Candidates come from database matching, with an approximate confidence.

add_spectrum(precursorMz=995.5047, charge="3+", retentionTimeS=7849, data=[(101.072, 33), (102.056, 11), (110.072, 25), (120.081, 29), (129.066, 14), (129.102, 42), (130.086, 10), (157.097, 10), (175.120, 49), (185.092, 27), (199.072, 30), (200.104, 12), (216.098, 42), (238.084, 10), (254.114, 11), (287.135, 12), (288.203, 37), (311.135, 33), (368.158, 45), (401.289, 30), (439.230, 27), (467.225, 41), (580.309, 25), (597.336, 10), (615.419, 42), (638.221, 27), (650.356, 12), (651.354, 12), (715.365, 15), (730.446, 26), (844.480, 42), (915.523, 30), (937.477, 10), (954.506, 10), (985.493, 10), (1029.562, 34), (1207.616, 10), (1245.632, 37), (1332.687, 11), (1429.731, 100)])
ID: QAQGVLASQALSQGSEPSSENANDTIILR
Assignment confidence: 0.99
Also possible: none
PTMs: none
Elemental formula: C123H206N38O48
Calculated monoisotopic mass: 2983.4847 Da
From protein: RNA-binding protein 10 (RBM10, P98175)
Species: Homo sapiens
Neutral mass: 2983.492 Da
Residues the ladder does not order: Q1-A2, Q3-L6, A7-A10, L11-E16, S19-E20, T25-I26
Matched peaks: 1429.731 = y13, 175.120 = y1, 368.158 = b4-NH3, 216.098 = int. SQ, 844.480 = y7, 615.419 = y5, 129.102 = int. GV-CO, 467.225 = b5-NH3, 288.203 = y2, 1245.632 = y11, 1029.562 = y9, 101.072 = a1, 311.135 = b3-NH3, 915.523 = y8, 401.289 = y3, 185.092 = int. PS, 730.446 = y6, 580.309 = b6-NH3, 715.365 = y13++, 200.104 = b2, 287.135 = int. ASQ, 650.356 = b7-H2O, 651.354 = b7-NH3, 102.056 = immonium E, 1332.687 = y12, 597.336 = b6, 937.477 = b10-NH3, 954.506 = b10, 157.097 = int. GV

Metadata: The sample under study is from Homo sapiens. Recorded for this sample: strain: HUVEC (primary human umbilical vein endothelial cells); material: endothelial cells; treatment: interleukin 1-beta; extract: nuclear protein fraction; method: label-free DDA, Q Exactive. The data were collected using HCD fragmentation.